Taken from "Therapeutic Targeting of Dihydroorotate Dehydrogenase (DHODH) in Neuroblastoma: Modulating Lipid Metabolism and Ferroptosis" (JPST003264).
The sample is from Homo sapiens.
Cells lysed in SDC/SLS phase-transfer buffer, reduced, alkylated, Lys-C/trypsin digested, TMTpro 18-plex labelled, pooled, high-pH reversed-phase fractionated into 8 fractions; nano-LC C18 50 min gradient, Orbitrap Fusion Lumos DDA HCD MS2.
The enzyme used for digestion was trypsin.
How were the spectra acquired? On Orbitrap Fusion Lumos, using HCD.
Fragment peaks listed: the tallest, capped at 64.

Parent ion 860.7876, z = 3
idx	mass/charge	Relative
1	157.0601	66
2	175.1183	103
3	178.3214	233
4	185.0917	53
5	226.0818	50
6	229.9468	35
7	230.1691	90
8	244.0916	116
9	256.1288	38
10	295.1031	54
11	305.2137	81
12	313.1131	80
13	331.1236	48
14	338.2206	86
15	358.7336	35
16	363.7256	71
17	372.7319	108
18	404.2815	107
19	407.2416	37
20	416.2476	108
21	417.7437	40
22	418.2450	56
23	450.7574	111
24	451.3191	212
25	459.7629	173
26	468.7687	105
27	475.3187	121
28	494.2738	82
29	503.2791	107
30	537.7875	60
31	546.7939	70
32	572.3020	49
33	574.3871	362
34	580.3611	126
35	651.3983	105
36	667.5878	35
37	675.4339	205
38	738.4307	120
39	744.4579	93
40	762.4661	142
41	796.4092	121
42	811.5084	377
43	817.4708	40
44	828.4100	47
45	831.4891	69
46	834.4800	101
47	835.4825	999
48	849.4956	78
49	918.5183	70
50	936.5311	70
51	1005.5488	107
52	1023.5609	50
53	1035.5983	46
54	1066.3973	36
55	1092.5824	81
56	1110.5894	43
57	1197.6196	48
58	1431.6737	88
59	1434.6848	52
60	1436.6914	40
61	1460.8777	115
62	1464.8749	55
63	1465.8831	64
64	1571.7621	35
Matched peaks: y1 +K[+304.2071] 451.3191, y2 +E 580.3611, y3 +A 651.3983, y4 +S 738.4307, y5 +P 835.4825, y5 2+ 418.2450, y7 +SI 1035.5983, b1 +[+304.2071]-V 404.2815, b2 +A 475.3187, b3 +V 574.3871, b4 +T 675.4339, b5 +S 762.4661, b6 +S 849.4956, b7 +S 936.5311, b8 +S 1023.5609, b9 +S 1110.5894, b10 +S 1197.6196, y5-H2O 817.4708, b5-H2O 744.4579, b6-H2O 831.4891, b7-H2O 918.5183, b8-H2O 1005.5488, b9-H2O 1092.5824, int PS 185.0917, int PSA 256.1288, tag ion 305.2137
Leading candidate: [+304.2071]-VAVTSSSSSSSSSSSIPSAEK[+304.2071]
Probability correct: 99%
Chemical formula: C94[13C]14H184N24[15N]4O43 | Error: -0.5 ppm | Bonds covered: 16 of 20 | Protein: Myosin phosphatase Rho-interacting protein (MPRIP, Q6WCQ1) | Residues: 175-195 | Taxon: Homo sapiens | Stretches of unproven order: S15-I16